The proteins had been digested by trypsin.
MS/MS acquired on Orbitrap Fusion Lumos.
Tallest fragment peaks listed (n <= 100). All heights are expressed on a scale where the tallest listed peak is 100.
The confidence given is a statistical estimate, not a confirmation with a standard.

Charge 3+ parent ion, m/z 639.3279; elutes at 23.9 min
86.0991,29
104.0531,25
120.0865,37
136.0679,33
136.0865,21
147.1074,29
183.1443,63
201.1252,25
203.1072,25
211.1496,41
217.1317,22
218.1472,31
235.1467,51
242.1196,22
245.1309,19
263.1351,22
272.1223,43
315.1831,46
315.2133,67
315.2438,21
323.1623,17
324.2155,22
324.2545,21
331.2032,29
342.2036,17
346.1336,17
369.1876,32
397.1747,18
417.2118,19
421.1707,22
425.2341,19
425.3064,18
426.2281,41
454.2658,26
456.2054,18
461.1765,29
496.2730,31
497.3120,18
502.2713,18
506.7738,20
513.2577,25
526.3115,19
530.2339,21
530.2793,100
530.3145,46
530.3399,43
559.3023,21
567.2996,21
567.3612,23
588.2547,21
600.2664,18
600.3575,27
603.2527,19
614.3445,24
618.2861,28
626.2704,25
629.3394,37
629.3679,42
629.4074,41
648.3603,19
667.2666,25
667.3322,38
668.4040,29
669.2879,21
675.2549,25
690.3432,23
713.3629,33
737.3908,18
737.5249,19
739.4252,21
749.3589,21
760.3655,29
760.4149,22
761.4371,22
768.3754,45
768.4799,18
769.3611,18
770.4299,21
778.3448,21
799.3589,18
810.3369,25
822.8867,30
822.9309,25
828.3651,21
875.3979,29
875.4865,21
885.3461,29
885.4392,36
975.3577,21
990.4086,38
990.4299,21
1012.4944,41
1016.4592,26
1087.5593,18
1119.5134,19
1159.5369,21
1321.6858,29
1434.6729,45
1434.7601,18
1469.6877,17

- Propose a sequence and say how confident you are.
  GDVPILTTEDDMVSQPAK
Chance of being right: 0.99

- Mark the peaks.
    86.0991 imm. L/I
  104.0531 imm. M
  147.1074 y1
  201.1252 y2-17
  218.1472 y2
  272.1223 b3
  315.1831 y6^2
  315.2133 y3
  369.1876 b4
  425.2341 int(DVPI)
  426.2281 y4-17
  513.2577 y5-17
  530.2793 y5
  629.3679 y6
  760.4149 y7
  822.9309 y15^2
  875.3979 y8
  990.4299 y9
  1119.5134 y10
  1434.6729 y13

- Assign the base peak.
  The signal at m/z 530.2793 is annotated y5: the last 5 residues (SQPAK), charge 1+.